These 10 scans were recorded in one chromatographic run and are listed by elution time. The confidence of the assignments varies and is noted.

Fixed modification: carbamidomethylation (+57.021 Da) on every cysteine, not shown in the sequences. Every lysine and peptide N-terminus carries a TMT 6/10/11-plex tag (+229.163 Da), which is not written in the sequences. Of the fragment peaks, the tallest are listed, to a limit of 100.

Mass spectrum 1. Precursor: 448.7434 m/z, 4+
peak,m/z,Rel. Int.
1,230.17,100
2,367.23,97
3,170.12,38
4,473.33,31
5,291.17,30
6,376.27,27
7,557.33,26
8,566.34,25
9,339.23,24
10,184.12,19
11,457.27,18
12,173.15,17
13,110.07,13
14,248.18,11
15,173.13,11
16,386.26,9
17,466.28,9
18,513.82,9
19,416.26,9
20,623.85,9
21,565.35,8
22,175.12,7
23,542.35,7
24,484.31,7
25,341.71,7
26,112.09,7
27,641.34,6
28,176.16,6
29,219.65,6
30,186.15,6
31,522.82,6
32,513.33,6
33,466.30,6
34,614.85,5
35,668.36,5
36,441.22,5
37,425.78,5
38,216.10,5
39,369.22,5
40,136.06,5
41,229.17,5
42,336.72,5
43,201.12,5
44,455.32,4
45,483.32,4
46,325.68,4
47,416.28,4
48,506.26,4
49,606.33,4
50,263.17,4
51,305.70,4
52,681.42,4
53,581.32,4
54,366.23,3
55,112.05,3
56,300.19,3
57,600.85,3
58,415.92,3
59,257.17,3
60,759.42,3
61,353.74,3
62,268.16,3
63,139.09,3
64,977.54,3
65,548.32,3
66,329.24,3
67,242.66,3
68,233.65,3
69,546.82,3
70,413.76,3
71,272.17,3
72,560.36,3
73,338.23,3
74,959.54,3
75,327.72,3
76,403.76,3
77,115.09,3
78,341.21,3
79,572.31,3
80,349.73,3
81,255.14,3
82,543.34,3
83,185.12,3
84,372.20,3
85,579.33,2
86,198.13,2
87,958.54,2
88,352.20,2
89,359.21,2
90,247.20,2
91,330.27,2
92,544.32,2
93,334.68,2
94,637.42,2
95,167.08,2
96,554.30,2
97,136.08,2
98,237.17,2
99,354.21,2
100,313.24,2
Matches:
1) HVDSLSQRS(ph)PK (90%)
2) HVDSLS(ph)QRSPK (10%)
Ion assignments (first sequence): 376.27 y1, 473.33 y2, 237.17 y2 2+, 506.26 y6 2+, 367.23 b1, 184.12 b1 2+, 466.30 b2, 233.65 b2 2+, 581.32 b3, 291.17 b3 2+, 668.36 b4, 334.68 b4 2+, 455.32 y2-H2O, 542.35 y3-H3PO4, 349.73 y4-H3PO4 2+, 413.76 y5-H3PO4 2+, 457.27 y6-H3PO4 2+, 513.82 y7-H3PO4 2+, 557.33 y8-H3PO4 2+, 614.85 y9-H3PO4 2+, 325.68 b4-H2O 2+, 339.23 a1, 173.13 int. SL-CO, 201.12 int. SL, 216.10 int. SQ, 372.20 int. SQR, 110.07 Imm-H, 112.09 Imm-R-NH3, 230.17 tag ion

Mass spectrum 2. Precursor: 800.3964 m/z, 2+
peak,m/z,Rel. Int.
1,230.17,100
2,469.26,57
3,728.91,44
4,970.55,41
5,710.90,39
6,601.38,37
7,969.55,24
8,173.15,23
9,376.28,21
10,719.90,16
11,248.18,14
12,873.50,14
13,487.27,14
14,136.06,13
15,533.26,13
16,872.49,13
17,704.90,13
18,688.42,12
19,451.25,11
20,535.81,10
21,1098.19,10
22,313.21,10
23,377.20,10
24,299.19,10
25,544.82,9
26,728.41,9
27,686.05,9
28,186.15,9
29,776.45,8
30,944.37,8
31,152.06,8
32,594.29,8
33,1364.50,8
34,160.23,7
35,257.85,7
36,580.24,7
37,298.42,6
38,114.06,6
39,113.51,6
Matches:
1) M(ox)SS(ph)PPSSPQK (85%)
2) M(ox)S(ph)SPPSSPQK (15%)
Ion assignments (first sequence): 376.28 y1, 601.38 y3, 688.42 y4, 872.49 y6, 969.55 y7, 377.20 b1, 533.26 b3-H3PO4, 230.17 tag ion, 873.50 y6 iso1

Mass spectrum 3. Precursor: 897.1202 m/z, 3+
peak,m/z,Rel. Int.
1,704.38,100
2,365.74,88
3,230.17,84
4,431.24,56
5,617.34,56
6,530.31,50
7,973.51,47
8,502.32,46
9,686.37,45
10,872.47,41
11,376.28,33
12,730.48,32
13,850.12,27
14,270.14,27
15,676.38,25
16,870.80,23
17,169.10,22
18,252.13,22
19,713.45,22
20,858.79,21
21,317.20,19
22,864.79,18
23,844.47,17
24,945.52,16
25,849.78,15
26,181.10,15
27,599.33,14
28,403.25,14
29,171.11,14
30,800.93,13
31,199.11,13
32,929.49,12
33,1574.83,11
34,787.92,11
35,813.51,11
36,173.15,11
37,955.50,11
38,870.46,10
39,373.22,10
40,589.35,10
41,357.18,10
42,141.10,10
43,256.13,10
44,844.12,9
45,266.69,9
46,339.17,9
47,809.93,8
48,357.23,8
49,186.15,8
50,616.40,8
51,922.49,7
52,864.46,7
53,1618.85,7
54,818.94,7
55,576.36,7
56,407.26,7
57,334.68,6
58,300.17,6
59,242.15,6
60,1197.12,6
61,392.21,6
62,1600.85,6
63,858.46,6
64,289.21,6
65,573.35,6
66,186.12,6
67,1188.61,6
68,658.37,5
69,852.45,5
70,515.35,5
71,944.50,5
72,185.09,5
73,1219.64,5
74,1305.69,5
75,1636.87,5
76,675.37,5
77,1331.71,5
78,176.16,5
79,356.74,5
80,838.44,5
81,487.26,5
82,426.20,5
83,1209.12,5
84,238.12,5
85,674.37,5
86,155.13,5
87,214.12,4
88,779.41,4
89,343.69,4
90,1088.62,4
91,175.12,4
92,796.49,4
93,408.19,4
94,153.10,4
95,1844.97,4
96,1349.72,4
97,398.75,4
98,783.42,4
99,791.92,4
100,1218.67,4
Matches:
1) SNVSSPATPTASSSSSTT(ph)PTRK (95%)
Ion assignments: 376.28 y1, 266.69 y2 2+, 730.48 y4, 365.74 y4 2+, 317.20 b1, 431.24 b2, 530.31 b3, 617.34 b4, 704.38 b5, 872.47 b7, 973.51 b8, 515.35 y2-NH3, 616.40 y3-NH3, 713.45 y4-NH3, 356.74 y4-H2O 2+, 357.23 y4-NH3 2+, 813.51 y5-H3PO4, 407.26 y5-H3PO4 2+, 1088.62 y8-H3PO4, 1349.72 y11-H3PO4, 675.37 y11-H3PO4 2+, 1618.85 y14-H3PO4, 809.93 y14-H3PO4 2+, 944.50 y17-H3PO4 2+, 599.33 b4-H2O, 686.37 b5-H2O, 783.42 b6-H2O, 955.50 b8-H2O, 289.21 a1, 403.25 a2, 502.32 a3, 589.35 a4, 676.38 a5, 844.47 a7, 945.52 a8, 864.46 p-H3PO4 3+, 141.10 int. PA-CO, 169.10 int. PA, 171.11 int. TP-CO, 181.10 int. TP-H2O, 185.09 int. SP, 186.12 int. NV-CO, 199.11 int. TP, 214.12 int. NV, 238.12 int. SPA-H2O, 252.13 int. PAT-H2O, 256.13 int. SPA, 270.14 int. PAT, 357.18 int. SPAT, 230.17 tag ion, 864.79 p-H3PO4 3+ iso1

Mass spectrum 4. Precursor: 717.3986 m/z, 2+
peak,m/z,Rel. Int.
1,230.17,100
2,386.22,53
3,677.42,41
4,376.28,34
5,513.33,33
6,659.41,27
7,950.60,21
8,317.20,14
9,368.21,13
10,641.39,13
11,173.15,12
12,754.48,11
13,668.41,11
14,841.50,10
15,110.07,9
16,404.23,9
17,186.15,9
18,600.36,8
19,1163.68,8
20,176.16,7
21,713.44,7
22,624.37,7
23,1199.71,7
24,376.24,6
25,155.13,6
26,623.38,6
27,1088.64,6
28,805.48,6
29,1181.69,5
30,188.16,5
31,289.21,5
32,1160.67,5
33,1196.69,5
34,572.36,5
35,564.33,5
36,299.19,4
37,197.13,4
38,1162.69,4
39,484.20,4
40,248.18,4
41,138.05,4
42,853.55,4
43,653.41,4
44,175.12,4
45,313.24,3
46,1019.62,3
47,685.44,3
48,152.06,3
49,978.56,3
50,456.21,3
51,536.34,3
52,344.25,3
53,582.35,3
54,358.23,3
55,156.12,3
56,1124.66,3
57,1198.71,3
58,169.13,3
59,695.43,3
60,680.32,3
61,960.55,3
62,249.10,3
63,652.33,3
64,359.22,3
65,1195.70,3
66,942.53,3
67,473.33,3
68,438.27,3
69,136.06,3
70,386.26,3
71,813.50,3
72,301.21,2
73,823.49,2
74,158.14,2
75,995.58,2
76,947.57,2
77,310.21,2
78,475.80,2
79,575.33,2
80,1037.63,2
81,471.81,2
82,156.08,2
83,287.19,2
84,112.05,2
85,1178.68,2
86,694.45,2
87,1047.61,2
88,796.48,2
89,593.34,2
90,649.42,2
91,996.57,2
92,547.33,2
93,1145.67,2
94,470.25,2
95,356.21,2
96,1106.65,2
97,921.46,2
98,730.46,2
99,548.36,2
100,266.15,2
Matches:
1) SS(ph)PVLQHK (95%)
Ion assignments: 376.28 y1, 513.33 y2, 641.39 y3, 754.48 y4, 853.55 y5, 950.60 y6, 475.80 y6 2+, 317.20 b1, 484.20 b2, 680.32 b4, 921.46 b6, 623.38 y3-H2O, 624.37 y3-NH3, 1019.62 y7-H3PO4, 386.22 b2-H3PO4, 582.35 b4-H3PO4, 695.43 b5-H3PO4, 823.49 b6-H3PO4, 960.55 b7-H3PO4, 289.21 a1, 456.21 a2, 652.33 a4, 668.41 p-H3PO4 2+, 310.21 int. PVL, 438.27 int. PVLQ, 575.33 int. PVLQH, 110.07 Imm-H, 230.17 tag ion

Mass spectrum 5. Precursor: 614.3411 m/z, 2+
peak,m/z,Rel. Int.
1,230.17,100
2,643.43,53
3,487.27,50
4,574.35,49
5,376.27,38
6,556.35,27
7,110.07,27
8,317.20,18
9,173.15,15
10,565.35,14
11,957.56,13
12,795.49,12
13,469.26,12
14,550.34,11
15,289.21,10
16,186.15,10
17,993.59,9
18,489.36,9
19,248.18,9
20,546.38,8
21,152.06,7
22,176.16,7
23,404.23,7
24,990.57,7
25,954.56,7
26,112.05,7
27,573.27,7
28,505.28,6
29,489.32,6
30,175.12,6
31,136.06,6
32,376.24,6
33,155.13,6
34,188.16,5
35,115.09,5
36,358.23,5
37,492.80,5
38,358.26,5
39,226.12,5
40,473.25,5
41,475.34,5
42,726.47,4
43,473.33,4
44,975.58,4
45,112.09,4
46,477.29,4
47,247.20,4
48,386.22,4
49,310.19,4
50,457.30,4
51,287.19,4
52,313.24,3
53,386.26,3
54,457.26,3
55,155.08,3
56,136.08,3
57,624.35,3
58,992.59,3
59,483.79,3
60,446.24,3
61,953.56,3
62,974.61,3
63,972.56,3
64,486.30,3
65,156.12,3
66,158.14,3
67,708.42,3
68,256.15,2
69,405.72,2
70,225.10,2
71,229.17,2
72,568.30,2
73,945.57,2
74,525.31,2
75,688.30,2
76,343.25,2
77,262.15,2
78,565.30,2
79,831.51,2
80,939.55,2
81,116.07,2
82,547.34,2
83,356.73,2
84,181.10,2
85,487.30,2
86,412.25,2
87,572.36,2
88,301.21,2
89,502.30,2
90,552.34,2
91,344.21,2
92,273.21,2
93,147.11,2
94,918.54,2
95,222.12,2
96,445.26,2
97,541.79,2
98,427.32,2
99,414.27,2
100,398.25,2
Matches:
1) SST(ph)PGLK (99%)
Ion assignments: 376.27 y1, 489.36 y2, 546.38 y3, 643.43 y4, 317.20 b1, 404.23 b2, 358.26 y1-H2O, 726.47 y5-H3PO4, 386.22 b2-H2O, 487.27 b3-H3PO4, 289.21 a1, 376.24 a2, 565.35 p-H3PO4 2+, 230.17 tag ion

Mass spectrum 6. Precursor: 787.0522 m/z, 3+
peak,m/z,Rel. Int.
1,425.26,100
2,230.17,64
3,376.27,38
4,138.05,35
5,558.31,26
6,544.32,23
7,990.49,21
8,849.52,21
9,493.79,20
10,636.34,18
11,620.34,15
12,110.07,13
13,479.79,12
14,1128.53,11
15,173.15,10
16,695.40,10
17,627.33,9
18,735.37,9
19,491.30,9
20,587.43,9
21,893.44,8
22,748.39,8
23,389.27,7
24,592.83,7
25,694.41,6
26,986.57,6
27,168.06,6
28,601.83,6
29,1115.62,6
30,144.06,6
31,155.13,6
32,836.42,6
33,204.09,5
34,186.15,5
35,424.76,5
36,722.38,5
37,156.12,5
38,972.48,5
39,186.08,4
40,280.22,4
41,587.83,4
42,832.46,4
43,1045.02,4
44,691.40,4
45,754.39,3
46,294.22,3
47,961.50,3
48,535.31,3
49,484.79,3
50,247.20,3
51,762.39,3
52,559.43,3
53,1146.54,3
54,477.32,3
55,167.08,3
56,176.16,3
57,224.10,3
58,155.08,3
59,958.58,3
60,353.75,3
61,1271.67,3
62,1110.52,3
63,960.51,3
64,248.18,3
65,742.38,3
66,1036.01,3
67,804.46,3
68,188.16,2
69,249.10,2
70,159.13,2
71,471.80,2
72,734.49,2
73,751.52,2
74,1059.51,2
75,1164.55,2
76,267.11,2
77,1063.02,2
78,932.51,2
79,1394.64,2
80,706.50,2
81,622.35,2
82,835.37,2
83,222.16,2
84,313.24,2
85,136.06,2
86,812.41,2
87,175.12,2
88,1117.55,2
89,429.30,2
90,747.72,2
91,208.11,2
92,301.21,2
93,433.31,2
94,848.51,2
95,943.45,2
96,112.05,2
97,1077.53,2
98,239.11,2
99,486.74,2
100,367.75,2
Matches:
1) KFDHESS(ph)PGTDEDK (70%)
2) KFDHES(ph)SPGTDEDK (25%)
Ion assignments (first sequence): 376.27 y1, 491.30 y2, 620.34 y3, 735.37 y4, 836.42 y5, 893.44 y6, 990.49 y7, 587.43 b1, 294.22 b1 2+, 734.49 b2, 367.75 b2 2+, 849.52 b3, 425.26 b3 2+, 986.57 b4, 493.79 b4 2+, 1115.62 b5, 558.31 b5 2+, 601.83 b6 2+, 972.48 y7-H2O, 486.74 y7-H2O 2+, 1059.51 y8-H3PO4, 1146.54 y9-H3PO4, 484.79 b4-H2O 2+, 592.83 b6-H2O 2+, 1271.67 b7-H3PO4, 636.34 b7-H3PO4 2+, 943.45 b13-H3PO4 2+, 559.43 a1, 706.50 a2, 958.58 a4, 754.39 p-H3PO4 3+, 155.08 int. PG, 239.11 int. HE-CO, 249.10 int. HE-H2O, 267.11 int. HE, 110.07 Imm-H, 230.17 tag ion

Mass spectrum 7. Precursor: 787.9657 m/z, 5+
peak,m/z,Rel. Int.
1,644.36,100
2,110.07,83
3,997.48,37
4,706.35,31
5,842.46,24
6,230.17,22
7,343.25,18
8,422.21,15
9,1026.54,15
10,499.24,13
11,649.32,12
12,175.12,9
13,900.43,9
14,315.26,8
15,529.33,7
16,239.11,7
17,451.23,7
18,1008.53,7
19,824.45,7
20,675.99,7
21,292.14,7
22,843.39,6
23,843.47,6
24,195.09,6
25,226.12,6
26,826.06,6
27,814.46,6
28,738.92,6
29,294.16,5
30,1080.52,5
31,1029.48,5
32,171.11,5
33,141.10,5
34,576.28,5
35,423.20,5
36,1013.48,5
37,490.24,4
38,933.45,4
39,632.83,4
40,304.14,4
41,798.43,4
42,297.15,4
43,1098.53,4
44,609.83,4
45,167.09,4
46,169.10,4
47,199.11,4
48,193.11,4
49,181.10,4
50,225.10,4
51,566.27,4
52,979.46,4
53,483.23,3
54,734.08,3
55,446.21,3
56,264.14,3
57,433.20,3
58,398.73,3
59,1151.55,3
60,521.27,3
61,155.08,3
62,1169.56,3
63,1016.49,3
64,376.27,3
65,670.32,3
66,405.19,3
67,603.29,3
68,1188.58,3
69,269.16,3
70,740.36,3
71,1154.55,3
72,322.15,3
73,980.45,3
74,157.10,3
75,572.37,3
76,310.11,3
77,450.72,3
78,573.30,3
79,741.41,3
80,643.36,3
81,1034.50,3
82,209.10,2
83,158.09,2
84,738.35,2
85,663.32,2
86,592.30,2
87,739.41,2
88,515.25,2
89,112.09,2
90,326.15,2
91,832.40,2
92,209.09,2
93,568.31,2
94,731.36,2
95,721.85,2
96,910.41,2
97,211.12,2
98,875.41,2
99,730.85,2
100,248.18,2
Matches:
1) IWDPTPSHTPAGAAT(ph)PGRGDT(ph)PGHATPGHGGATSSAR (45%)
2) IWDPTPSHTPAGAAT(ph)PGRGDTPGHAT(ph)PGHGGATSSAR (25%)
3) IWDPTPSHT(ph)PAGAATPGRGDT(ph)PGHATPGHGGATSSAR (10%)
4) IWDPTPSHTPAGAATPGRGDT(ph)PGHAT(ph)PGHGGATSSAR (5%)
Ion assignments (first sequence): 175.12 y1, 521.27 y5, 592.30 y6, 649.32 y7, 706.35 y8, 422.21 y9 2+, 900.43 y10, 450.72 y10 2+, 997.48 y11, 499.24 y11 2+, 1098.53 y12, 1169.56 y13, 730.85 y16 2+, 343.25 b1, 529.33 b2, 644.36 b3, 741.41 b4, 842.46 b5, 1026.54 b7, 632.83 b9 2+, 158.09 y1-NH3, 979.46 y11-H2O, 490.24 y11-H2O 2+, 1080.52 y12-H2O, 1151.55 y13-H2O, 576.28 y13-H2O 2+, 721.85 y16-H2O 2+, 1013.48 y22-H3PO4 2+, 824.45 b5-H2O, 1008.53 b7-H2O, 573.30 b8-H2O 2+, 315.26 a1, 814.46 a5, 141.10 int. PA-CO, 155.08 int. PG, 167.09 int. GH-CO, 169.10 int. PA, 171.11 int. PT-CO, 181.10 int. PT-H2O, 195.09 int. GH, 199.11 int. PT, 209.10 int. HA, 211.12 int. HT-CO, 225.10 int. SH, 226.12 int. PAG, 239.11 int. HT, 292.14 int. PGH, 297.15 int. PAGA, 304.14 int. PSH-H2O, 322.15 int. PSH, 326.15 int. SHT, 423.20 int. TPSH, 483.23 int. PGRGD, 110.07 Imm-H, 112.09 Imm-R-NH3, 230.17 tag ion, 731.36 y16 2+ iso1

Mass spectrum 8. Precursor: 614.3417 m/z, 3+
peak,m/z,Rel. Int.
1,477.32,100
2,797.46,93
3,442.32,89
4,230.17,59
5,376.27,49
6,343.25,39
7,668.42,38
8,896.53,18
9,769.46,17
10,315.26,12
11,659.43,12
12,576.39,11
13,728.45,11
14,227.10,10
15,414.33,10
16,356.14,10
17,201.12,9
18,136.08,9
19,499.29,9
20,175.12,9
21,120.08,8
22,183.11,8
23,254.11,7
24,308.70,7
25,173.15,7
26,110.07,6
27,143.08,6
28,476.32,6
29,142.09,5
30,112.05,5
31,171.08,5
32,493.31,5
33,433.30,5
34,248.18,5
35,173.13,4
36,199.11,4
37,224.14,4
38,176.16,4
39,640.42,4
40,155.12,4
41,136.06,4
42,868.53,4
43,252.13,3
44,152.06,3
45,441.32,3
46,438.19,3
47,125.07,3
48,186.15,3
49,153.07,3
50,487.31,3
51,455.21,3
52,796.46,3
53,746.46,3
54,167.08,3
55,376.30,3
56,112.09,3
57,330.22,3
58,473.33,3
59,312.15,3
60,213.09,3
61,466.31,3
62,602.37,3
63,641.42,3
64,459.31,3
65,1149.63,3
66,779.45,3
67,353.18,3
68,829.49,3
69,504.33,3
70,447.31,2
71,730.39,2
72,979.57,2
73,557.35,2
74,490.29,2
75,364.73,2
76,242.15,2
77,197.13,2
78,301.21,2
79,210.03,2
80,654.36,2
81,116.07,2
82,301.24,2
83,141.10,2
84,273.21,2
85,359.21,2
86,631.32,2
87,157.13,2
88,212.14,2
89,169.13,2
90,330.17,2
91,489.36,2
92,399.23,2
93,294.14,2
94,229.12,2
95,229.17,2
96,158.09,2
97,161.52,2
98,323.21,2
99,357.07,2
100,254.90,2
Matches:
1) LVPEEVTST(ph)VTK (90%)
Ion assignments: 376.27 y1, 477.32 y2, 576.39 y3, 343.25 b1, 442.32 b2, 668.42 b4, 797.46 b5, 896.53 b6, 459.31 y2-H2O, 659.43 y4-H3PO4, 330.22 y4-H3PO4 2+, 746.46 y5-H3PO4, 779.45 b5-H2O, 979.57 b7-H2O, 315.26 a1, 414.33 a2, 640.42 a4, 769.46 a5, 868.53 a6, 169.13 int. VP-CO, 173.13 int. VT-CO, 183.11 int. VT-H2O, 197.13 int. VP, 199.11 int. PE-CO, 201.12 int. VT, 227.10 int. PE, 229.12 int. EV, 312.15 int. EVT-H2O, 330.17 int. EVT, 356.14 int. PEE, 455.21 int. VPEE, 230.17 tag ion

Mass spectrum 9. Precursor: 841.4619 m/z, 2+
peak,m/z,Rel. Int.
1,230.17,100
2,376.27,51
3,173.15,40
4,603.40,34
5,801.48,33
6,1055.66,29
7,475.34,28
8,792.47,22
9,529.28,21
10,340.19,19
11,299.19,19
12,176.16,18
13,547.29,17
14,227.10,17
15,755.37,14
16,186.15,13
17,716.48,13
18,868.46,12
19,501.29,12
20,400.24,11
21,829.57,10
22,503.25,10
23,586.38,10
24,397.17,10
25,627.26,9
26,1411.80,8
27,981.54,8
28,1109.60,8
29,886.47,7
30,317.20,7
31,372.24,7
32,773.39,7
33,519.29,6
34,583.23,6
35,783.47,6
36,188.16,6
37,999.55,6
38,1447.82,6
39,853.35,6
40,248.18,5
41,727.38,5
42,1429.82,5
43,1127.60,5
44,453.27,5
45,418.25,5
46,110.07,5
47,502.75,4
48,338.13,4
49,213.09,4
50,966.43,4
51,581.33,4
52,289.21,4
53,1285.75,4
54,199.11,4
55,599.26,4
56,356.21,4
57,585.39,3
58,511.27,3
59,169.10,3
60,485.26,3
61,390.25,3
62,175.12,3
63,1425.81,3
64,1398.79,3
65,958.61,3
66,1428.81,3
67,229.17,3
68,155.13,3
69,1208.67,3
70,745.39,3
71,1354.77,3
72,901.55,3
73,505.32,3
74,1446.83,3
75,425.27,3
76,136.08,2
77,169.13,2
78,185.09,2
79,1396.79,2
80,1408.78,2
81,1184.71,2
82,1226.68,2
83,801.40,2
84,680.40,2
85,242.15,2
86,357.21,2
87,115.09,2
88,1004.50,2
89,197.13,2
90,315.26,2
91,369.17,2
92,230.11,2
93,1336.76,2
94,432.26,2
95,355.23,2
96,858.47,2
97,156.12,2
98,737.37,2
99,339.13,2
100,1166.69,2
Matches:
1) S(ph)TEPELIQVK (95%)
Ion assignments: 376.27 y1, 475.34 y2, 603.40 y3, 716.48 y4, 829.57 y5, 958.61 y6, 1055.66 y7, 1184.71 y8, 1285.75 y9, 397.17 b1, 627.26 b3, 853.35 b5, 966.43 b6, 585.39 y3-H2O, 586.38 y3-NH3, 1166.69 y8-H2O, 400.24 b2-H3PO4, 529.28 b3-H3PO4, 755.37 b5-H3PO4, 868.46 b6-H3PO4, 981.54 b7-H3PO4, 1109.60 b8-H3PO4, 1208.67 b9-H3PO4, 369.17 a1, 599.26 a3, 792.47 p-H3PO4 2+, 340.19 int. PEL, 355.23 int. LIQ, 453.27 int. PELI, 581.33 int. PELIQ, 680.40 int. PELIQV, 230.17 tag ion

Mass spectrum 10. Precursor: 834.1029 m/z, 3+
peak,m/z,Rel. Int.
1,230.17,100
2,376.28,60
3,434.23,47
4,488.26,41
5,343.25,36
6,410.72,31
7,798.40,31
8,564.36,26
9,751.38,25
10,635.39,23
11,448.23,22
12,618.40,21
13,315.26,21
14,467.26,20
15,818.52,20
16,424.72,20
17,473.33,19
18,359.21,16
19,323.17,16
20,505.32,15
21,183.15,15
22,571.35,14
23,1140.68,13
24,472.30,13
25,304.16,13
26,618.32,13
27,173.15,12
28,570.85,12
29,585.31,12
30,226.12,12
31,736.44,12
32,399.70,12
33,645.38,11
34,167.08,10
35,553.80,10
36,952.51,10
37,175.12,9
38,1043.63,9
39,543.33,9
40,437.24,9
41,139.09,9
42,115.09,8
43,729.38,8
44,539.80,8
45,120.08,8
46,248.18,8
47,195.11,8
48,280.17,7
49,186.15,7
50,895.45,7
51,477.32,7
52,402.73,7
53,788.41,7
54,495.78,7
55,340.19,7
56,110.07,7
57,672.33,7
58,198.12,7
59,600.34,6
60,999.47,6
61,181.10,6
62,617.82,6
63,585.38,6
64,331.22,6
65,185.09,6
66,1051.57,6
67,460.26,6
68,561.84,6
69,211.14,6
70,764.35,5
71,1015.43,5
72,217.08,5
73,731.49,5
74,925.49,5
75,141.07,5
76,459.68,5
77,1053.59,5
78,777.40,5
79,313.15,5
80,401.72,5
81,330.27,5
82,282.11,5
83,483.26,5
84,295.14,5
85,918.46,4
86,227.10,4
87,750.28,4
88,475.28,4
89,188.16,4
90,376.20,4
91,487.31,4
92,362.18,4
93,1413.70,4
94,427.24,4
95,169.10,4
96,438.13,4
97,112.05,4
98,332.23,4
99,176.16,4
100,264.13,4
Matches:
1) EEPPS(ph)PIEATPPQSLLEK (99%)
Ion assignments: 376.28 y1, 505.32 y2, 618.40 y3, 731.49 y4, 818.52 y5, 1043.63 y7, 1140.68 y8, 570.85 y8 2+, 359.21 b1, 488.26 b2, 585.31 b3, 487.31 y2-H2O, 561.84 y8-H2O 2+, 751.38 b5-H3PO4, 331.22 a1, 460.26 a2, 295.14 int. PQS-H2O, 313.15 int. PQS, 323.17 int. PPQ, 340.19 int. PIE, 230.17 tag ion, 571.35 y8 2+ iso1

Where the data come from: The sample derives from Homo sapiens. Protein digestion was performed with trypsin. Measured on Q Exactive.